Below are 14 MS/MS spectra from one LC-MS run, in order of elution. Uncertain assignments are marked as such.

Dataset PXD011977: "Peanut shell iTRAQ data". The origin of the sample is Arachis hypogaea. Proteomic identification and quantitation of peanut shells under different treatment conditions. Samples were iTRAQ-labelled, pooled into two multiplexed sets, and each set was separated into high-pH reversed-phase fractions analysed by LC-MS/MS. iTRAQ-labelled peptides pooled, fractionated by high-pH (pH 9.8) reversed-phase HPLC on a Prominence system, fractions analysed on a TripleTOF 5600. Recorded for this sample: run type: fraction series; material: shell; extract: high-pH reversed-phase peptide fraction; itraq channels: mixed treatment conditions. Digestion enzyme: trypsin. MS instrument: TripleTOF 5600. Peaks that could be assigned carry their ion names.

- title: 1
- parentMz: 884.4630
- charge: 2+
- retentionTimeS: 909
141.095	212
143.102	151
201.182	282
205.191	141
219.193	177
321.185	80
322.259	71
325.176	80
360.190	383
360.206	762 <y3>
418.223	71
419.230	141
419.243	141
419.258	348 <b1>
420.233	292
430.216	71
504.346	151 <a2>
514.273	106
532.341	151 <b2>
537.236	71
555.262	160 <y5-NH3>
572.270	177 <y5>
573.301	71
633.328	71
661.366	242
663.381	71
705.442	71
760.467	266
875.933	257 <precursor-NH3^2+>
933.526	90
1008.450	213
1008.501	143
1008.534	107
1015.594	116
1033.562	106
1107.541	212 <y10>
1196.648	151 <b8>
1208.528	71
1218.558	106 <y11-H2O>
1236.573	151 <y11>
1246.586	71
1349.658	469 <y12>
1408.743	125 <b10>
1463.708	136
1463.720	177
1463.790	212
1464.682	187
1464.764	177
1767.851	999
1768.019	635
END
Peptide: [iTRAQ8plex]-NLQ[Deamidated]VTATYPDGQR (confidence 20%); [iTRAQ8plex]-NLQVTATYPDGQR picked at isotope +1 (confidence 10%)
Either deamidation, or the instrument picked a heavier isotope.
Precursor neutral mass: 1766.911 Da

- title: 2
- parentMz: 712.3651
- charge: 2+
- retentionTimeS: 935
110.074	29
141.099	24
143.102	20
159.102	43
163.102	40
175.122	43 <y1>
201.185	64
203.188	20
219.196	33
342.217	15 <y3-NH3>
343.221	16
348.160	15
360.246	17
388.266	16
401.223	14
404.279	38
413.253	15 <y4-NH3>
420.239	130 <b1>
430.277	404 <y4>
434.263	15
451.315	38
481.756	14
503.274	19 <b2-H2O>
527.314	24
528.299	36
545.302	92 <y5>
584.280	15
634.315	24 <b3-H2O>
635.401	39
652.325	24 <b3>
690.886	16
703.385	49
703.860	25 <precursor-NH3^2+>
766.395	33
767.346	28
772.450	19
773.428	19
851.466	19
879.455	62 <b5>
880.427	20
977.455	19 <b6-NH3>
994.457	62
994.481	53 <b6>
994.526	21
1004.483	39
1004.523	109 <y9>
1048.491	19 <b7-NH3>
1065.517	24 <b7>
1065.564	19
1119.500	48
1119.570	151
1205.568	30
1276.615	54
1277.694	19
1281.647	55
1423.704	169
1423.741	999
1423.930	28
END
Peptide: [iTRAQ8plex]-DTMNIN[Deamidated]ALAR (confidence 99%)
Theoretical neutral mass: 1422.7444 Da
Precursor neutral mass: 1422.716 Da

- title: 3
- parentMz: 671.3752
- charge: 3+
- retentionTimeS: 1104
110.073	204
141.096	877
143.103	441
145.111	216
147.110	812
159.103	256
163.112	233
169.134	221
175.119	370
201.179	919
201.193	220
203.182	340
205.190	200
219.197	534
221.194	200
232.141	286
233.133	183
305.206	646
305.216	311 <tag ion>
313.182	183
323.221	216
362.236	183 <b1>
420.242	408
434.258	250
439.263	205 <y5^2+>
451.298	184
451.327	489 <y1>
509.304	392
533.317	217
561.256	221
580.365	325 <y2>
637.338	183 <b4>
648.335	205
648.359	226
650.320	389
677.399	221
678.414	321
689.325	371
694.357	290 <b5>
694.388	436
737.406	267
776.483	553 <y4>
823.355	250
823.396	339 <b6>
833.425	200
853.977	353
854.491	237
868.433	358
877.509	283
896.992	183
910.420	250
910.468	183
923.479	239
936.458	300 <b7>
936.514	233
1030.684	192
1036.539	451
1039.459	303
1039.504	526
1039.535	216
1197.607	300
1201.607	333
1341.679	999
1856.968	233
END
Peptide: [iTRAQ8plex]-GM[Oxidation]AGGELVVTPVEK[iTRAQ8plex] picked at isotope +1 (confidence 90%)
Theoretical neutral mass: 2010.1281 Da
Precursor neutral mass: 2011.104 Da (M+1 peak)

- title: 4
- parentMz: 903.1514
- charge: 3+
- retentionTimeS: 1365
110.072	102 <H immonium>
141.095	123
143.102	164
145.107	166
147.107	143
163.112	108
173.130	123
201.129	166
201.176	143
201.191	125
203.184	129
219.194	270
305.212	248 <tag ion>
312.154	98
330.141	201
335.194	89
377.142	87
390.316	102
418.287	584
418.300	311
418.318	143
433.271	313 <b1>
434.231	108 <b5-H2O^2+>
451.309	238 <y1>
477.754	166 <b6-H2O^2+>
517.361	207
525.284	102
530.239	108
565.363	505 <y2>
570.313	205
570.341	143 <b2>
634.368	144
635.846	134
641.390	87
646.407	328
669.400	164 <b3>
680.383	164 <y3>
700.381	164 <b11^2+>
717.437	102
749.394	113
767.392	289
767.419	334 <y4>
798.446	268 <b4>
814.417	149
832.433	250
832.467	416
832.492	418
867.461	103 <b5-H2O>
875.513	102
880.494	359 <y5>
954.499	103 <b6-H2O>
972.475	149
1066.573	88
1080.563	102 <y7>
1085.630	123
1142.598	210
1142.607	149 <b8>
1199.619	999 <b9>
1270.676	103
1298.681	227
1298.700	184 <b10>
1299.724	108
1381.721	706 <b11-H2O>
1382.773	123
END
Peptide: [iTRAQ8plex]-QHVESSLGGVTVEEAISN[Deamidated]NK[iTRAQ8plex] (confidence 98%)
Theoretical neutral mass: 2706.4286 Da
Precursor neutral mass: 2706.432 Da

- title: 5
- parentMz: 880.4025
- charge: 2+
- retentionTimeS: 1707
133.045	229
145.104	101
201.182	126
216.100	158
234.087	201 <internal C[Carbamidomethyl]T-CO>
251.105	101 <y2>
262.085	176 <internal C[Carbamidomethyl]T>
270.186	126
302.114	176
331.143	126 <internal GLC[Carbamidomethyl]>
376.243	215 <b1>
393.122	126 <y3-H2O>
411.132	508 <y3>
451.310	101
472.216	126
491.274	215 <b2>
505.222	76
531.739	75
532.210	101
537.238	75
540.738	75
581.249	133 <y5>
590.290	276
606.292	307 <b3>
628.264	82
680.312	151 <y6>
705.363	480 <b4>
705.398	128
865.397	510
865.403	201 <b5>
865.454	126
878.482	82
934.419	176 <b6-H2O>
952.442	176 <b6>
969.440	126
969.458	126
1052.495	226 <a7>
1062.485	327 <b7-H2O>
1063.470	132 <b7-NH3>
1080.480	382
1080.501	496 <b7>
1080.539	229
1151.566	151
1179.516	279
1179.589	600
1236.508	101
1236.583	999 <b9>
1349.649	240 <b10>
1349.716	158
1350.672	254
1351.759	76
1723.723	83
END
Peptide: [iTRAQ8plex]-ADDVC[Carbamidomethyl]SQVGLC[Carbamidomethyl]TM (confidence 99%)
Theoretical neutral mass: 1758.7893 Da
Precursor neutral mass: 1758.790 Da

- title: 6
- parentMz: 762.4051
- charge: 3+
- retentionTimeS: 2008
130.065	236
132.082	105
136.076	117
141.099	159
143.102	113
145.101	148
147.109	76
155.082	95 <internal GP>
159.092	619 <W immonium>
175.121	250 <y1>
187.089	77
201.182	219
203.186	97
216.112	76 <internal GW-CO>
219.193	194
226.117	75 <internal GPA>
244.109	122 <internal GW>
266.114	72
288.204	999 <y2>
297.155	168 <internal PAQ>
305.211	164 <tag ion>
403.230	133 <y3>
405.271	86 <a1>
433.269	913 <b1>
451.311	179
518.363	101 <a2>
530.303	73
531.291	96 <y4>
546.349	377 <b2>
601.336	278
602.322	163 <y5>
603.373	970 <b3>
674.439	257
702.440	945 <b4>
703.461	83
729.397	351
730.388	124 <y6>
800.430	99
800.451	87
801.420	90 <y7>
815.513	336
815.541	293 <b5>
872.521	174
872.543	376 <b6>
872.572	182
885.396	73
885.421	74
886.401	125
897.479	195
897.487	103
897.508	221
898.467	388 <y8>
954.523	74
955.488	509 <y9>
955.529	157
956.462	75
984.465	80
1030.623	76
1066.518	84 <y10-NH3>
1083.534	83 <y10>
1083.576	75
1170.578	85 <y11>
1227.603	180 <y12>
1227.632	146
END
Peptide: [iTRAQ8plex]-QIGVIGWGSQGPAQAQN[Deamidated]LR (confidence 98%)
Theoretical neutral mass: 2284.2231 Da
Precursor neutral mass: 2284.193 Da

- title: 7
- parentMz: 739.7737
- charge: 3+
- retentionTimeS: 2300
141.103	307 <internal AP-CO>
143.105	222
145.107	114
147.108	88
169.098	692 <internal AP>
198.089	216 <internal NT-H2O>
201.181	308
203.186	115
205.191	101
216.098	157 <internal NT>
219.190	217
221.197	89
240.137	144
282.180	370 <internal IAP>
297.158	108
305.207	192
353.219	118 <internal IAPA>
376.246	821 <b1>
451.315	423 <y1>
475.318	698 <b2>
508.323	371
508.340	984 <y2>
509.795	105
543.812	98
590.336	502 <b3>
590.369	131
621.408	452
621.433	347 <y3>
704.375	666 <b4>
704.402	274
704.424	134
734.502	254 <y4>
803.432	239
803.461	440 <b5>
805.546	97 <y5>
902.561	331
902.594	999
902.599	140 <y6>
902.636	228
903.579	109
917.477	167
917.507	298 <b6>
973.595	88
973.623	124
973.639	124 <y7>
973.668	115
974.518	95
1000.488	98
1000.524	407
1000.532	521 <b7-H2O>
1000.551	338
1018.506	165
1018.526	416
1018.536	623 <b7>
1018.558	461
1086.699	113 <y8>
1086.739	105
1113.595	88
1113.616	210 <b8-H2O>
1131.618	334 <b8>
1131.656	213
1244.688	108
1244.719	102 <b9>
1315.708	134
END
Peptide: [iTRAQ8plex]-AVN[Deamidated]NVNTIIAPALIGK[iTRAQ8plex] (confidence 90%); [iTRAQ8plex]-AVNN[Deamidated]VNTIIAPALIGK[iTRAQ8plex] (confidence 5%)
These differ only in where the modification sits.
Theoretical neutral mass: 2216.3354 Da
Precursor neutral mass: 2216.299 Da

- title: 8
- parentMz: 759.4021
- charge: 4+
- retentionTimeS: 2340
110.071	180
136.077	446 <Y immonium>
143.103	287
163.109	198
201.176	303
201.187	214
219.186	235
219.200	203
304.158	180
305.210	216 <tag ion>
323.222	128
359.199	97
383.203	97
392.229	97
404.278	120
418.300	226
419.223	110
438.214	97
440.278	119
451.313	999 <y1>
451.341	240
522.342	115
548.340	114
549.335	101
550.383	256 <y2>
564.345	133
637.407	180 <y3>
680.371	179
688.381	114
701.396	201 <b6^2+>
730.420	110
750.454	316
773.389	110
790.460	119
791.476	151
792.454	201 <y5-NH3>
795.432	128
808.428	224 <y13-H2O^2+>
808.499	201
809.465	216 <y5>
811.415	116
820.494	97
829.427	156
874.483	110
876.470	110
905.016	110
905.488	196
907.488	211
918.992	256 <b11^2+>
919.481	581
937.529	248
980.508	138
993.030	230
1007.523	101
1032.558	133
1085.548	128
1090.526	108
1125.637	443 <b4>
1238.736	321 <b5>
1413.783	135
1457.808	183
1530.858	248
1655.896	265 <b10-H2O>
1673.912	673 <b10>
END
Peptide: [iTRAQ8plex]-K[iTRAQ8plex]MQEIYGASGYFLEGN[Deamidated]SVK[iTRAQ8plex] (confidence 60%); [iTRAQ8plex]-K[iTRAQ8plex]MQEIYGASGYFLEGNSVK[iTRAQ8plex] picked at isotope +1 (confidence 30%)
Either deamidation, or the instrument picked a heavier isotope.
Precursor neutral mass: 3033.579 Da

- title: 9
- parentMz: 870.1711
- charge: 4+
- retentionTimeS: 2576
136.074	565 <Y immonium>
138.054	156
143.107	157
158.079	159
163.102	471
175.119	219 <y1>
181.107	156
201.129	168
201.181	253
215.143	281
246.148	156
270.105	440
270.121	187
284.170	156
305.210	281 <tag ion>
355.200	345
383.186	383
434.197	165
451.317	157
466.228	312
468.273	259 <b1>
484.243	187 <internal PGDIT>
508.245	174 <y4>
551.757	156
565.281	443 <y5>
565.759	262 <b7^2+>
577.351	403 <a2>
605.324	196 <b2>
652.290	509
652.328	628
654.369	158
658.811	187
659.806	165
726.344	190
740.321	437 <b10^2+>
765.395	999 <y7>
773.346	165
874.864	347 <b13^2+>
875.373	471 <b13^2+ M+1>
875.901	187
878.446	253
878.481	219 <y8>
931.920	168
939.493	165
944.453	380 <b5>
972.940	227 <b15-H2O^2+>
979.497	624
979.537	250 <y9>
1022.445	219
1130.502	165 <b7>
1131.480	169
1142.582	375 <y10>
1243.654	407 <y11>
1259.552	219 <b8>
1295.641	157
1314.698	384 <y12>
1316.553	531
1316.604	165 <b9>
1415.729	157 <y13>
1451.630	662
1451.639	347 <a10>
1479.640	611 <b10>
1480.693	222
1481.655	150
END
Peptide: [iTRAQ8plex]-YHSHDGEEGYPGDITVTATYTLISGTTMR picked at isotope +1 (confidence 99%)
Theoretical neutral mass: 3475.6509 Da
Precursor neutral mass: 3476.655 Da (M+1 peak)

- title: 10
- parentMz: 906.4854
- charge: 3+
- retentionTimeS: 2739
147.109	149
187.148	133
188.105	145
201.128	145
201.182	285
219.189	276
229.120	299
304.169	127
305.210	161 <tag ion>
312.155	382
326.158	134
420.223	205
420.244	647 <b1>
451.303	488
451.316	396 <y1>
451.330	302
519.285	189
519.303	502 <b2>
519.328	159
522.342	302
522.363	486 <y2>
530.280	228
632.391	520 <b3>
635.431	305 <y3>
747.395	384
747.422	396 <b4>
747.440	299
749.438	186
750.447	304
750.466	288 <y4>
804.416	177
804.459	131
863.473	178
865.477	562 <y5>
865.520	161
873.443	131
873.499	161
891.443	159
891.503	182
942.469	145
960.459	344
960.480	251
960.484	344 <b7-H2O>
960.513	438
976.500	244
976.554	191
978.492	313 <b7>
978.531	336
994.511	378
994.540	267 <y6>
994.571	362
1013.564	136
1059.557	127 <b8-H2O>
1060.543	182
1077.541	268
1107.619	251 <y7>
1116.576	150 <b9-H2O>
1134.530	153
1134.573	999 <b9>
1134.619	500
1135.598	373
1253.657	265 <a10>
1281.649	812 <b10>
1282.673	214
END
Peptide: [iTRAQ8plex]-DVLDGSSVGFVETLEN[Deamidated]DLAK[iTRAQ8plex] (confidence 90%)
Theoretical neutral mass: 2716.4268 Da
Precursor neutral mass: 2716.434 Da

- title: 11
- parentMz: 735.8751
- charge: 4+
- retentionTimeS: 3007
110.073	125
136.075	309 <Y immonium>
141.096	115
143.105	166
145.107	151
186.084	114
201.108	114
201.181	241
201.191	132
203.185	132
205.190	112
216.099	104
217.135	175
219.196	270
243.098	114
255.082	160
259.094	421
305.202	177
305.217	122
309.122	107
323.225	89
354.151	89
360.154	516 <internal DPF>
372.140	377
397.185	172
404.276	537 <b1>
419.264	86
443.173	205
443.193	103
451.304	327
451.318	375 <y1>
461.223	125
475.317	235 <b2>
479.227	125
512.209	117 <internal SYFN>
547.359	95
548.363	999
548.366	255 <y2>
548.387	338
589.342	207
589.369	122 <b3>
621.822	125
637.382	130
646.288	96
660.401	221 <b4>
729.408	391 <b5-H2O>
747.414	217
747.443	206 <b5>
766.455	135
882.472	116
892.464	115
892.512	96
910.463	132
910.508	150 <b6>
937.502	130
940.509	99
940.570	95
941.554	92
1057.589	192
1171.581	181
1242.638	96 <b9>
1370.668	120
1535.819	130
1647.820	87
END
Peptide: [iTRAQ8plex]-VANASYFNAQSQADPFDFLPK[iTRAQ8plex] picked at isotope +2 (confidence 75%); [iTRAQ8plex]-VANASYFNAQSQ[Deamidated]ADPFDFLPK[iTRAQ8plex] picked at isotope +1 (confidence 10%); [iTRAQ8plex]-VANASYFNAQ[Deamidated]SQADPFDFLPK[iTRAQ8plex] picked at isotope +1 (confidence 5%)
Either deamidation, or the instrument picked a heavier isotope.
Precursor neutral mass: 2939.471 Da (M+2 peak)

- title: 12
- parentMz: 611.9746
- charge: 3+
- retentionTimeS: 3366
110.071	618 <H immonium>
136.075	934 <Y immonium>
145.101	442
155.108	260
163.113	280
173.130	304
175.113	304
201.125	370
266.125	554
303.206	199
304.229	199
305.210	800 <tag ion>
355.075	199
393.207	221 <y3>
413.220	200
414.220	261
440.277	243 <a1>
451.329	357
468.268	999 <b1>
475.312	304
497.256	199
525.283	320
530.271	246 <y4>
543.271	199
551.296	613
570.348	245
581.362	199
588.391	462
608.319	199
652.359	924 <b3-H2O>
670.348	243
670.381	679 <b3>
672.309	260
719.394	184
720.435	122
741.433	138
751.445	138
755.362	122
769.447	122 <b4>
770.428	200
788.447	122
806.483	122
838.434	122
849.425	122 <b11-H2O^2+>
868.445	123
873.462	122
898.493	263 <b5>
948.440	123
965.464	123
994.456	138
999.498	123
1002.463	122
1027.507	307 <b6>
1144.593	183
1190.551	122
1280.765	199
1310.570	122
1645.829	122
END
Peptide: [iTRAQ8plex]-YTTVEEYLHQFV picked at isotope +1 (confidence 99%)
Theoretical neutral mass: 1831.9299 Da
Precursor neutral mass: 1832.902 Da (M+1 peak)

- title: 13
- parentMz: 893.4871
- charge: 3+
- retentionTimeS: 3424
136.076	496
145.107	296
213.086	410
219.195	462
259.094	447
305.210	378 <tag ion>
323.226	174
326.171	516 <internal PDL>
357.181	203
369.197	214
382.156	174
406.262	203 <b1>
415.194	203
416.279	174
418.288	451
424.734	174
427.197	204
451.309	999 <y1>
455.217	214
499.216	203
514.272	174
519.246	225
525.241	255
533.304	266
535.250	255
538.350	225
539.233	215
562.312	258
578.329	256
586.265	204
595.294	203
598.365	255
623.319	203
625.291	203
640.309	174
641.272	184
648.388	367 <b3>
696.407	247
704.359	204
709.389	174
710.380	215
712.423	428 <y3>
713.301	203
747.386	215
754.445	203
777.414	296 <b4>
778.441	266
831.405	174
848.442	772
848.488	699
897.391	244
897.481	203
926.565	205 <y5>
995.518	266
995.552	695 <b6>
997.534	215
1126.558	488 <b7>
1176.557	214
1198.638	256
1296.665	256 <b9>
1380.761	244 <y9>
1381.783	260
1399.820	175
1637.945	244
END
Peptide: [iTRAQ8plex]-TLEEAFMAVPDLETLNFK[iTRAQ8plex] picked at isotope +2 (confidence 99%)
Theoretical neutral mass: 2675.4342 Da
Precursor neutral mass: 2677.439 Da (M+2 peak)

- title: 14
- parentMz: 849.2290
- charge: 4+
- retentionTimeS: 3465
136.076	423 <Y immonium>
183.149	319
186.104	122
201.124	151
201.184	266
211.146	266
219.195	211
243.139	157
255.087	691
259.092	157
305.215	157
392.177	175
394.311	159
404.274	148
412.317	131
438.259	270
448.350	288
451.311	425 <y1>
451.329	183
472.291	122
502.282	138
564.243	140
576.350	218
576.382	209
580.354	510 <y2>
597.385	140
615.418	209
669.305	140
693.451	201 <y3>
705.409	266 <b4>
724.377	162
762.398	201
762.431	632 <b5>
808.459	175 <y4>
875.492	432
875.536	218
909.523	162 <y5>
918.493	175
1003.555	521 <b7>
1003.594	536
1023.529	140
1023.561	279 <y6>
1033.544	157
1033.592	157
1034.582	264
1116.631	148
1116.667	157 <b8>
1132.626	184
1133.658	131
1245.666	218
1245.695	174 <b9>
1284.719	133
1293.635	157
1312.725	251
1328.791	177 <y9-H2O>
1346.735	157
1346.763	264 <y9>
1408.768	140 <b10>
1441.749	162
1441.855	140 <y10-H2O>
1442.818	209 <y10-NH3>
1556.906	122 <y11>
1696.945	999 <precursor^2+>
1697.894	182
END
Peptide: [iTRAQ8plex]-TAVEGLQIEYIDISPLPLLNTDLEK[iTRAQ8plex] picked at isotope +1 (confidence 99%)
Theoretical neutral mass: 3391.8952 Da
Precursor neutral mass: 3392.887 Da (M+1 peak)